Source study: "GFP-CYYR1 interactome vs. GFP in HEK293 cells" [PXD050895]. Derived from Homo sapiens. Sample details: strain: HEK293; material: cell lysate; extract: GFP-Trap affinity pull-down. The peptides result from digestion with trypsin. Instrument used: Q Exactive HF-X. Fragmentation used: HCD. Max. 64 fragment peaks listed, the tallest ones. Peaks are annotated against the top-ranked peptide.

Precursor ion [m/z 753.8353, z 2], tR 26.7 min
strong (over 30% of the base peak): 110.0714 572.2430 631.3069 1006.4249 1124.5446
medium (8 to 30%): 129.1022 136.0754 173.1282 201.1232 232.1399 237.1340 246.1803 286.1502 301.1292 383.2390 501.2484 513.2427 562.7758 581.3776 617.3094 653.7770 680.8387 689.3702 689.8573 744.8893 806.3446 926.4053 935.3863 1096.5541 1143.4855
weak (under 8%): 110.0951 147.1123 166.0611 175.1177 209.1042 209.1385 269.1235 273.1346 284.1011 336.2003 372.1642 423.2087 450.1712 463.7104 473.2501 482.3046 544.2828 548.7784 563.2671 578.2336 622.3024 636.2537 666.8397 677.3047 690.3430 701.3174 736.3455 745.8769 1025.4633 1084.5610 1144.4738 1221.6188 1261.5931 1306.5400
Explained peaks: 175.12 is y1+, 232.14 is y2+, 450.17 is y4+, 578.23 is y5+, 677.30 is y6+, 806.34 is y7+, 935.39 is y8+, 1006.42 is y9+, 1143.49 is y10+, 572.24 is y10++, 1306.54 is y11+, 653.78 is y11++, 201.12 is b2+, 501.25 is b4+, 701.32 is b6+, 173.13 is a2+, 473.25 is a4+, 209.10 is internal HA, 273.13 is internal YH-CO, 301.13 is internal YH, 372.16 is internal YHA, 110.07 is immonium H, 136.08 is immonium Y
Peptide candidates:
* TVYHAEEVQCDGR - 0.99
Mods: none | Formula: C62H95N19O23S | Explained intensity: 47% | Bonds covered: 10 of 12 | Source protein: Cysteine and glycine-rich protein 2 (CSRP2, Q16527) | Measured neutral mass: 1505.656 Da | Stretches of unproven order: T1-V2, C10-D11
Likely also present: ERHPGSFDVVHVK (2+), giving 147.11 is y1+, 246.18 is y2+, 286.15 is b2+, 383.24 is y3+, 423.21 is b3+, 482.30 is y4+, 581.38 is y5+, 926.41 is b8+, 1124.54 is b10+